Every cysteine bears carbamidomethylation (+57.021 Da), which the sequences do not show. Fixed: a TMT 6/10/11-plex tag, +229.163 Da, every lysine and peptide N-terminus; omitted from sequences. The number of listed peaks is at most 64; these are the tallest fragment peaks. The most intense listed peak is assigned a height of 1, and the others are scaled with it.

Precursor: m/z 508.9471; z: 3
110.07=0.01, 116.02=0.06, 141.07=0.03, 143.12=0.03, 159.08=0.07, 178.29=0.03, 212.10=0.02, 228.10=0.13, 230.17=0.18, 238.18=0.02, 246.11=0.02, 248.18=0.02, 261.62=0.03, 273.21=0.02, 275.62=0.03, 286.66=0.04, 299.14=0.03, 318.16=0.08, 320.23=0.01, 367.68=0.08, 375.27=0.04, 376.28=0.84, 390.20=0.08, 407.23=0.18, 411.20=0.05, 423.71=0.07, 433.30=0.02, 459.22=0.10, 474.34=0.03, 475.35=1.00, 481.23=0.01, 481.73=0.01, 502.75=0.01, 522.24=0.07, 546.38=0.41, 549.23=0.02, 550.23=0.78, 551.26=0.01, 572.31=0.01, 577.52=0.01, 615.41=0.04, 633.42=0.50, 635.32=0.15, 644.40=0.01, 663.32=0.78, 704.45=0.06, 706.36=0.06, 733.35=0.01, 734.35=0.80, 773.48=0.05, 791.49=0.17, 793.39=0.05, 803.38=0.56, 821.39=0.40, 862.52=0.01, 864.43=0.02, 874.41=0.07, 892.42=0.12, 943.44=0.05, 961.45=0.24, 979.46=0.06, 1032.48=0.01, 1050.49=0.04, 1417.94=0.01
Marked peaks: y1 +K at 376.28 | y2 +V at 475.35 | y2 2+ at 238.18 | y3 +A at 546.38 | y4 +S at 633.42 | y5 +A at 704.45 | y6 +S at 791.49 | y7 +A at 862.52 | b1 +C at 390.20 | b2 +C at 550.23 | b3 +L at 663.32 | b4 +A at 734.35 | b5 +S at 821.39 | b6 +A at 892.42 | b7 +S at 979.46 | b8 +A at 1050.49 | y4-H2O at 615.41 | y6-H2O at 773.48 | b5-H2O at 803.38 | b6-H2O at 874.41 | b7-H2O at 961.45 | b8-H2O at 1032.48 | a2 at 522.24 | a3 at 635.32 | a4 at 706.36 | a5 at 793.39 | a6 at 864.43 | internal AS-H2O at 141.07 | internal AS at 159.08 | internal SAS-H2O at 228.10 | internal SAS at 246.11 | cleaved tag at 230.17
Best hit: CCLASASAVK [near certain]
Modified residues: only the fixed ones; Monoisotopic mass: 1523.8206 Da; Precursor mass error: -0.7 ppm; Explained intensity: 87%; Cleavages seen: 9 of 9; Organism: Mus musculus

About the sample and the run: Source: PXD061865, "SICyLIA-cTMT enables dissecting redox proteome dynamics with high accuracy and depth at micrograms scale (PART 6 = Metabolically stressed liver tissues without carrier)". Taxonomy: Mus musculus. Sample conditions: strain: C57BL/6J background; material: liver; tmt channels: wild type and ob/ob mouse livers. Digestion: trypsin. The spectra were recorded on Orbitrap Fusion Lumos. Charge deconvolution was applied to those fragments whose charge was readable.